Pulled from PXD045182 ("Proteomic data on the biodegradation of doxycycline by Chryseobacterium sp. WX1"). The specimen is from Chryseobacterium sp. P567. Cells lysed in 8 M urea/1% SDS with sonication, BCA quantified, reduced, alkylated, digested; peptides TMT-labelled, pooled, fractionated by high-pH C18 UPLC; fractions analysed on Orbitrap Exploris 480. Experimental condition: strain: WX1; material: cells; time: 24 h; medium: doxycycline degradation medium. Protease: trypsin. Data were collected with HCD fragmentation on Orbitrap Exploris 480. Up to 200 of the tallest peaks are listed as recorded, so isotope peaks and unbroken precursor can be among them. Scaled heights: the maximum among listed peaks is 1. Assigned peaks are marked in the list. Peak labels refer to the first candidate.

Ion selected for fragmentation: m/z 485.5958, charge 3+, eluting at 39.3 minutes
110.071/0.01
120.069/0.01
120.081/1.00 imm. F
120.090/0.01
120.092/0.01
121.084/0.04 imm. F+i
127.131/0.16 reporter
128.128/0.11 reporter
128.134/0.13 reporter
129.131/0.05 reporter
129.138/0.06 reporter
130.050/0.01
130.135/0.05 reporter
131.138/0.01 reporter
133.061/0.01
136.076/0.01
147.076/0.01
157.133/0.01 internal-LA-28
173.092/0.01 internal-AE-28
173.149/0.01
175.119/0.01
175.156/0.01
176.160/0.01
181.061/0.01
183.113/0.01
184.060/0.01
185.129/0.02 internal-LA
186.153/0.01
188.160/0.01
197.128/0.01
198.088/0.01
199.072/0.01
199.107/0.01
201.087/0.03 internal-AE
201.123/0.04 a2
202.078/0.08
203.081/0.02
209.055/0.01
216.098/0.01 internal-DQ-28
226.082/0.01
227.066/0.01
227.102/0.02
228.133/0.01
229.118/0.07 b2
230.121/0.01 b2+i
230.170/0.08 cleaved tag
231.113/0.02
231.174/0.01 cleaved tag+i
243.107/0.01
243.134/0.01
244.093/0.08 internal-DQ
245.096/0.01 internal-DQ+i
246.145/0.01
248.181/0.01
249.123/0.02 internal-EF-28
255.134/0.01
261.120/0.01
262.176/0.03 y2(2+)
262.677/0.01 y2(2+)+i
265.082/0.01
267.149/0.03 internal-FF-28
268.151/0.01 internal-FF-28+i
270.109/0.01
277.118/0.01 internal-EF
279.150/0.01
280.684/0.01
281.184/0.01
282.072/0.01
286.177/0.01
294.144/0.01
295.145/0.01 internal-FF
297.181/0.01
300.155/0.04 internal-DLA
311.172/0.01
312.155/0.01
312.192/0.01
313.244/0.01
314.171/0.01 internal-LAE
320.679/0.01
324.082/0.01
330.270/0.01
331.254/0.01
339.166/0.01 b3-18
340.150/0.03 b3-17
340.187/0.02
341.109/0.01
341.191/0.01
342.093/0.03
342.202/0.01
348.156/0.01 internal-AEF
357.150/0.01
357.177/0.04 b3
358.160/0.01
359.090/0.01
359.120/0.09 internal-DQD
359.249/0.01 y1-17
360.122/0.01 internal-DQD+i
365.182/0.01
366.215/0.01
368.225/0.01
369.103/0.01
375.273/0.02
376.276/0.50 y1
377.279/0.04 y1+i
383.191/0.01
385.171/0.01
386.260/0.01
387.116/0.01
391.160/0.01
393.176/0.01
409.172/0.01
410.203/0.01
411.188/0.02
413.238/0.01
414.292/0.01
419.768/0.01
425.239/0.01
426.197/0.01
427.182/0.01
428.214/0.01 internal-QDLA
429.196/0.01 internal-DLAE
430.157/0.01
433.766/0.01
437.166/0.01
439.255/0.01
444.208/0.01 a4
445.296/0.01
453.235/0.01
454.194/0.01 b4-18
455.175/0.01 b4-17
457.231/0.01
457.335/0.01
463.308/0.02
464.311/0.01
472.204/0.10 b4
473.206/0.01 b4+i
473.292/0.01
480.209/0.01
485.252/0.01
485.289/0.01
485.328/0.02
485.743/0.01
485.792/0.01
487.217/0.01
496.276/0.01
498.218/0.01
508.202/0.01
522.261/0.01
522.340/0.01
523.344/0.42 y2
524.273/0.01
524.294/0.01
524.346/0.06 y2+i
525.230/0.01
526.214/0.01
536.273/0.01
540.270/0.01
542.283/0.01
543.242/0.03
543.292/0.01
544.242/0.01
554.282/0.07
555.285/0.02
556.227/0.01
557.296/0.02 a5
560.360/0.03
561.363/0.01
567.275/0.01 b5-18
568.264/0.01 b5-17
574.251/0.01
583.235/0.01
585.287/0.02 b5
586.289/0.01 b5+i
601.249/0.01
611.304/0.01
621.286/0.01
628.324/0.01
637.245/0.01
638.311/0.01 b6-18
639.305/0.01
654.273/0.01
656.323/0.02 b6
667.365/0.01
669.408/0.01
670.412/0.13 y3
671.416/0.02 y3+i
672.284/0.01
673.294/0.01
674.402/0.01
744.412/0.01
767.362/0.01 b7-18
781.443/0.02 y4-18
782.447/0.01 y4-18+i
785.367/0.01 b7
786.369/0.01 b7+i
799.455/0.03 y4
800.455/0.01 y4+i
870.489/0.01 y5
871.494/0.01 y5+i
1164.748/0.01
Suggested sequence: LDQDLAEFFK[+229.1629], 99%
Modified residues: a TMT 6/10/11-plex tag on K10; Elemental formula: C65[13C]4H104N13[15N]O20; Precursor error: -0.0 ppm; Cleavages seen: 8 of 9; Precursor neutral mass: 1453.766 Da; Order not shown by the fragments: L1-D2